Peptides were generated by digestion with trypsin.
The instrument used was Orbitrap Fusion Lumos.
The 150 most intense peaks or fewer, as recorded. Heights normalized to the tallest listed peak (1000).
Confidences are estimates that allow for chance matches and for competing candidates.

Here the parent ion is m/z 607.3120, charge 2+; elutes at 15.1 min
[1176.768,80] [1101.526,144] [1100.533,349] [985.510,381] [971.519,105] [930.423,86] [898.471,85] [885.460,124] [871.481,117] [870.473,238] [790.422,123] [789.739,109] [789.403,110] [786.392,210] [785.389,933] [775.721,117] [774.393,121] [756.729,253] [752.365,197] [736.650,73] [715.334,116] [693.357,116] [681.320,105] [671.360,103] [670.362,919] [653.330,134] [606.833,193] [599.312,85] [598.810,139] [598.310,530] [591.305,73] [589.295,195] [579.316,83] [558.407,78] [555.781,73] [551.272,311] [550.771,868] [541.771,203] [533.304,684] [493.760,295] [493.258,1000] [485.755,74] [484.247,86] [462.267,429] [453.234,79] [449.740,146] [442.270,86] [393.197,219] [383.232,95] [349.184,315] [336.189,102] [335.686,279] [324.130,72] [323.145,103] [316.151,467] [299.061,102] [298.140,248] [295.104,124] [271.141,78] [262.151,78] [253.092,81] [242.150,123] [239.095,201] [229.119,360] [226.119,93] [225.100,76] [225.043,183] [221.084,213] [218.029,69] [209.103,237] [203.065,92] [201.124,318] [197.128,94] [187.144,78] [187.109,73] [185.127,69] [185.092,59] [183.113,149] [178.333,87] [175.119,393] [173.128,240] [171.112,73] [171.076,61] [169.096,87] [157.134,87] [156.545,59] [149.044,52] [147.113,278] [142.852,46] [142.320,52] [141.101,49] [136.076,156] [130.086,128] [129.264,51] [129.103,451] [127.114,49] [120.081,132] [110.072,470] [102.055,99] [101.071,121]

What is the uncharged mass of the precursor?
1212.609 Da = 2 × (m/z − 1.00728).

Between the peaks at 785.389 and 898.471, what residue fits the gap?
The interval measures 113.082 and matches leucine or isoleucine (L/I), residue mass 113.084.

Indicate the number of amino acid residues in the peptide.
Residues: 11.

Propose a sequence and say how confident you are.
IDSIDHAISSR [99%]

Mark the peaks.
y1 175.119, y2 262.151, y3 349.184, y4 462.267, y5 533.304, y6 670.362, y6^2 335.686, y7 785.389, y7^2 393.197, y8 898.471, y8^2 449.740, y9 985.510, y9^2 493.258, y10 1100.533, y10^2 550.771, b2 229.119, b3 316.151, b6 681.320, b7 752.365, y6-NH3 653.330, y9-H2O^2 484.247, y10-H2O^2 541.771, b3-H2O 298.140, a2 201.124, parent-H2O^2 598.310, internal-AI-CO 157.134, internal-AI 185.127, internal-DS 203.065, internal-HA 209.103, internal-DH-CO 225.100, internal-DH 253.092, internal-DHA 324.130, Imm-H 110.072, y6^2 isotope 336.189, y9^2 isotope 493.760, y10^2 isotope 551.272, parent-H2O^2 isotope 598.810, parent-H2O^2 2nd isotope 599.312, y6 isotope 671.360, y7 isotope 786.392